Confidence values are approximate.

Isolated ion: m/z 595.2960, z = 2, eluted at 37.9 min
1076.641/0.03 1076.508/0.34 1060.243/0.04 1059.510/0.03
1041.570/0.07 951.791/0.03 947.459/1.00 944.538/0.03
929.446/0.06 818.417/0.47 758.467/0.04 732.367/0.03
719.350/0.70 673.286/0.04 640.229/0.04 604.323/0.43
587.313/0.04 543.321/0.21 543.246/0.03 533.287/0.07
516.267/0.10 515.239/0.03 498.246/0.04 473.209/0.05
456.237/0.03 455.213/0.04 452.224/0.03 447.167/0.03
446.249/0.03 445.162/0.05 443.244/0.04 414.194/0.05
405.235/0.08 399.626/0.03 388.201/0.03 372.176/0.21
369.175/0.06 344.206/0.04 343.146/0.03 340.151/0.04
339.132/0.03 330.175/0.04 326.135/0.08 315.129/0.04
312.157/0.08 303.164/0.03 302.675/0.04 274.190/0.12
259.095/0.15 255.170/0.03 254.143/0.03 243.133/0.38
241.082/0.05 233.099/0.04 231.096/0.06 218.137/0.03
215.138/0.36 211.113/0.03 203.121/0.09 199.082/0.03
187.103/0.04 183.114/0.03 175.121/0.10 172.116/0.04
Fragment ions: 175.121 is y1 +R, 274.190 is y2 +V, 405.235 is y3 +M, 533.287 is y4 +Q, 604.323 is y5 +A, 719.350 is y6 +D, 818.417 is y7 +V, 947.459 is y8 +E, 1076.508 is y9 +E, 243.133 is b2 +IE, 372.176 is b3 +E, 388.201 is y3-NH3, 516.267 is y4-NH3, 929.446 is y8-H2O, 215.138 is a2, 315.129 is DAQ internal
Best candidate: IEEVDAQMVR
Chance of being right: 99%
Could also be: none close
Mods: none
Mass error: -2.9 ppm
Matched intensity: 67%
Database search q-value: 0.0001
Observed mass: 1188.577 Da
Order not shown by the fragments: none

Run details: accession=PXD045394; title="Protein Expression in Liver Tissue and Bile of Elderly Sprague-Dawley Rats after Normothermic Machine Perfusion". organism=Rattus norvegicus. Sample details: strain: Sprague-Dawley; material: liver tissue. Digestion was done with trypsin. Mass spectrometer: impact II.